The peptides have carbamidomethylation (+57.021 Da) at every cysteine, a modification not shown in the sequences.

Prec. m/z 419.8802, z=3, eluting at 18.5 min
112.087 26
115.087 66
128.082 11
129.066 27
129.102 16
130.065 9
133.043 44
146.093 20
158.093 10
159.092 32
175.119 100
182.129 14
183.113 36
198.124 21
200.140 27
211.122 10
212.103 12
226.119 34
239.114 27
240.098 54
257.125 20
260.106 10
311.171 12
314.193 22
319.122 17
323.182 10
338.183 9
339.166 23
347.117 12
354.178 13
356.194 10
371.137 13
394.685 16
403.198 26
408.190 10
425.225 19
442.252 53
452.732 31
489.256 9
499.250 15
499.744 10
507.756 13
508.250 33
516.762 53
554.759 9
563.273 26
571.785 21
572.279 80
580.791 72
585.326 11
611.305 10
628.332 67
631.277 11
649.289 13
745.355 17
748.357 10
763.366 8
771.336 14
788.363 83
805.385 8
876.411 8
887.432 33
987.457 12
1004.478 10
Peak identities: immonium R-NH3 = 112.087 | immonium C(cam) = 133.043 | y(1)-NH3 = 158.093 | immonium W = 159.092 | y(1) = 175.119 | a(2) = 198.124 | b(2) = 226.119 | int(QQ) = 257.125 | int(VC) = 260.106 | y(2)-NH3 = 314.193 | int(CW-CO) = 319.122 | y(4)^2 = 323.182 | int(CW) = 347.117 | b(3) = 354.178 | int(QQV) = 356.194 | y(5)-NH3^2 = 394.685 | y(5)^2 = 403.198 | y(3)-NH3 = 442.252 | y(6)^2 = 452.732 | y(7)-NH3^2 = 508.250 | y(7)^2 = 516.762 | y(8)-NH3^2 = 572.279 | y(8)^2 = 580.791 | y(4)-NH3 = 628.332 | int(CWQR) = 631.277 | y(5)-NH3 = 788.363 | y(5) = 805.385 | y(6)-NH3 = 887.432
Call: PQQVCWQRR
Estimated confidence: 0.99
Lower-ranked matches: n/a
Chemical formula: C53H84N20O14S | Monoisotopic mass: 1256.6197 Da | Mass error: -0.7 ppm | Intensity explained: 60% | Precursor neutral mass: 1256.619 Da

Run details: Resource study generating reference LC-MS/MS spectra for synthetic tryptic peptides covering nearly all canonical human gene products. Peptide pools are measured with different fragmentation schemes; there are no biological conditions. Conditions of this sample: run type: standard. Tandem mass spectra were obtained by HCD. Sample: chemically synthesised peptides.